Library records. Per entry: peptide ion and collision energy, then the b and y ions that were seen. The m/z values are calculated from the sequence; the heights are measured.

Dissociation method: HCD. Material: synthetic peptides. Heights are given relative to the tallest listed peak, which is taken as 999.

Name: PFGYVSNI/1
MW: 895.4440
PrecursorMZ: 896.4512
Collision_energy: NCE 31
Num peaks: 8
245.128 420 b2
246.145 50 y2
302.150 859 b3
333.177 50 y3
465.213 999 b4
564.282 370 b5
651.314 160 b6
765.357 50 b7

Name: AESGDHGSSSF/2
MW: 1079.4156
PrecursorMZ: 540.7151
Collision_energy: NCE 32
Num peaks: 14
166.086 749 y1
201.087 629 b2
253.118 170 y2
288.119 40 b3
597.226 90 b6
621.263 160 y6
654.248 30 b7
736.290 80 y7
741.280 80 b8
793.311 160 y8
828.312 80 b9
880.343 999 y9
915.344 120 b10
1009.386 40 y10

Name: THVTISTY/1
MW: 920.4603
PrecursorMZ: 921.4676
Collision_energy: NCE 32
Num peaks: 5
239.114 999 b2
338.182 819 b3
439.230 440 b4
552.314 110 b5
639.346 50 b6

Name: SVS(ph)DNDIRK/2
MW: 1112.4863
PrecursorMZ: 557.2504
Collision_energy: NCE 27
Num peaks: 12
147.113 260 y1
187.108 739 b2
303.214 230 y2
323.188 90 y5^2
354.106 170 b3
380.701 90 y6^2
416.298 999 y3
464.200 919 y7^2
531.325 310 y4
645.368 869 y5
760.395 769 y6
927.393 869 y7

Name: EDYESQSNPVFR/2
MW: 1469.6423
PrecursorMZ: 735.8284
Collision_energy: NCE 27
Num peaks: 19
175.119 160 y1
245.077 340 b2
322.187 260 y2
408.140 230 b3
421.256 50 y3
467.741 30 y8^2
518.309 849 y4
537.183 140 b4
613.794 90 y10^2
624.215 50 b5
632.352 310 y5
719.383 769 y6
752.273 40 b6
839.305 30 b7
847.442 380 y7
934.474 999 y8
953.348 20 b8
1063.517 320 y9
1226.580 70 y10

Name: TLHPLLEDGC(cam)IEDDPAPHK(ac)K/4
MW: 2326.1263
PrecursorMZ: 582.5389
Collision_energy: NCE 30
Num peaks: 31
147.113 340 y1
215.139 240 b2
276.169 260 y4^2
317.218 300 y2
352.198 410 b3
360.214 999 y6^2
397.872 40 y10^3
402.734 120 b7^2
417.727 220 y7^2
454.277 60 y3
460.248 60 b8^2
475.241 230 y8^2
488.759 170 b9^2
539.762 589 y9^2
551.330 999 y4
562.335 460 b5
568.774 120 b10^2
596.304 529 y10^2
622.367 170 y5
675.419 500 b6
676.319 50 y11^2
704.830 70 y12^2
719.420 829 y6
762.343 120 y13^2
804.461 250 b7
834.447 180 y7
919.488 140 b8
949.474 290 y8
976.510 270 b9
1078.516 220 y9
1136.541 240 b10